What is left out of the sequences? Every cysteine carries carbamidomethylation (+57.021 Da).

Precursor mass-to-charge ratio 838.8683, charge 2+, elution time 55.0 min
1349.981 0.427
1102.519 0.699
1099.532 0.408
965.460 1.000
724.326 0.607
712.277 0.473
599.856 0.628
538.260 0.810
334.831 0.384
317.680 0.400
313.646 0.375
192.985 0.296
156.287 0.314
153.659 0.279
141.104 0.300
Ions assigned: 538.260 -> y4, 724.326 -> y6 +AD, 965.460 -> y8 +QL, 1102.519 -> y9 +H, 712.277 -> b6
Peptide matches:
- GELDCHQLADSFRE (0.90)
Elemental formula: C69H105N21O26S; Calculated mass: 1675.7260 Da; Intensity explained: 48%; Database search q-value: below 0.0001; Organism: Homo sapiens; Precursor neutral mass: 1675.722 Da

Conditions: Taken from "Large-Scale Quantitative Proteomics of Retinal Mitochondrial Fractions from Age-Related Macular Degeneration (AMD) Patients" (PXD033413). The specimen is from Homo sapiens. Sample conditions: material: retinal pigment epithelium, organelle-enriched fraction; clinical group: early AMD (Minnesota Grading System stage 2). The peptides result from digestion with trypsin. Which instrument? Orbitrap Fusion Lumos.